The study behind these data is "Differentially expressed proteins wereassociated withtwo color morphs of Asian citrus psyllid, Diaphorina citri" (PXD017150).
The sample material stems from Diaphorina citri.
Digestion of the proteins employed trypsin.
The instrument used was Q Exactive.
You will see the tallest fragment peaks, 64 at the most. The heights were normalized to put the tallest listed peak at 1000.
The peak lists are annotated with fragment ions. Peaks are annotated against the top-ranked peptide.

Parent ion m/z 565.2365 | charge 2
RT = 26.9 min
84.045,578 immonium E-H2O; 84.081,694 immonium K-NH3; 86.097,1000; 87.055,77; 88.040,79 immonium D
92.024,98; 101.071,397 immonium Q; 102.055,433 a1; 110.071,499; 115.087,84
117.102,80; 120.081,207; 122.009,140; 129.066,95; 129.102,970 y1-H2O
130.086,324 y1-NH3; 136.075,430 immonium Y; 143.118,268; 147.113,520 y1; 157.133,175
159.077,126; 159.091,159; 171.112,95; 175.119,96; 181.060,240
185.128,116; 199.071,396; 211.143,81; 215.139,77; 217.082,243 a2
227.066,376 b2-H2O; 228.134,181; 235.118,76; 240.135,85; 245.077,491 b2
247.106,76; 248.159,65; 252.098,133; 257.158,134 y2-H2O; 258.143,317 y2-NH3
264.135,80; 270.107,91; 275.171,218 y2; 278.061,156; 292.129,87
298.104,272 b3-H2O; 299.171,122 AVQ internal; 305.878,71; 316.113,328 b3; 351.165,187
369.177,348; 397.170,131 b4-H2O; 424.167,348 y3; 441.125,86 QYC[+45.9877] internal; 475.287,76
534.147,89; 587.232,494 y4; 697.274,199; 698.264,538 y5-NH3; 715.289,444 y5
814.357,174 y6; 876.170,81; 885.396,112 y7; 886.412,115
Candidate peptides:
1. EDAVQYC[+45.9877]QK, firm, 99%
Mods: methylthio (MMTS) blocking on C7
Theoretical neutral mass: 1128.4580 Da
Explained intensity: 59%
Cleavages seen: 7 of 8
From protein: NADH dehydrogenase [ubiquinone] iron-sulfur protein 4, mitochondrial (LOC103507028, A0A3Q0INC3)
Protein positions: 164-172
Species: Diaphorina citri
Order taken from the database: E1-D2